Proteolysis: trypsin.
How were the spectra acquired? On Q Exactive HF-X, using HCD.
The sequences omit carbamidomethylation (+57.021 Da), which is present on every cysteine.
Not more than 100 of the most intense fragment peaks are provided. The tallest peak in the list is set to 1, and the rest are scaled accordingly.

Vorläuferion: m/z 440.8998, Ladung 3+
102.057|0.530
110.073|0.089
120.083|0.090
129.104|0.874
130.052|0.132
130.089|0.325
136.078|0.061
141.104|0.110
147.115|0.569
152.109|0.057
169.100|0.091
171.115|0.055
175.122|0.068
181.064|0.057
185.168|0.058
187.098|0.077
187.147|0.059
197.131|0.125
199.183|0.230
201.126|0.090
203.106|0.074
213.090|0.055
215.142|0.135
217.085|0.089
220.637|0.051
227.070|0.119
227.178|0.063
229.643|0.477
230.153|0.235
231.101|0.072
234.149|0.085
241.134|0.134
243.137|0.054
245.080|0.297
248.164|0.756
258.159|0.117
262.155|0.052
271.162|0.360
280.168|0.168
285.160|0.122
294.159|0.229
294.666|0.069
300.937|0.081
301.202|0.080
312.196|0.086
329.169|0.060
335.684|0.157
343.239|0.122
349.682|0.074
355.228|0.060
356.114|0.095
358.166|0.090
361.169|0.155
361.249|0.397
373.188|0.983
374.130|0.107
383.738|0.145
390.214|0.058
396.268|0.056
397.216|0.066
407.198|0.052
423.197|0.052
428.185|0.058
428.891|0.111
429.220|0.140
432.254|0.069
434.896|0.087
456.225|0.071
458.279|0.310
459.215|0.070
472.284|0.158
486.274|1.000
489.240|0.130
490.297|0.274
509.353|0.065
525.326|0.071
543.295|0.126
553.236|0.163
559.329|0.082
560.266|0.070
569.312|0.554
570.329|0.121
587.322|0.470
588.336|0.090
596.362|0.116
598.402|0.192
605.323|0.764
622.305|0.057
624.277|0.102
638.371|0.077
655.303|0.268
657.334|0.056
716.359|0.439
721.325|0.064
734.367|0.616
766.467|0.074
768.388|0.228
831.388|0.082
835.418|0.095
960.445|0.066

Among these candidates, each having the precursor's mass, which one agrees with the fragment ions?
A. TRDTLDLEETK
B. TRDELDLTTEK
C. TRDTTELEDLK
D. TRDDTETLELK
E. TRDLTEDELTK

Best fit: E
Compare the matched b and y ions: 8 for A, 4 for B, 4 for C, 4 for D and 13 for E.

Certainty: 99%
Annotation:
486.274,b4
373.188,b3
129.104,y1-H2O
605.323,y5
248.164,y2
734.367,y6
147.115,y1
569.312,b5-H2O
102.057,Imm-E
587.322,b5
361.249,y3
130.089,y1-NH3
458.279,a4
245.080,ED internal
490.297,y4
230.153,y2-H2O
294.159,y5-H2O++
472.284,y4-H2O
215.142,LT internal
241.134,b2-NH3
197.131,LT-H2O internal
343.239,y3-H2O
285.160,b5-H2O++
227.070,ED-H2O internal
258.159,b2
835.418,y7
358.166,DEL internal
217.085,ED-CO internal
434.896,p-H2O+++
559.329,a5
831.388,b7
187.098,b3++
203.106,TE-CO internal
349.682,b6-H2O++
231.101,TE internal
459.215,DLTE internal
960.445,b8
187.147,LT-CO internal
213.090,TE-H2O internal
243.137,EL internal
407.198,b7-H2O++
Likely also present: KVVISAPASGDM[Oxidation]K [z=3] - y5 553.236, b6 598.402, y6 624.277, y7 721.325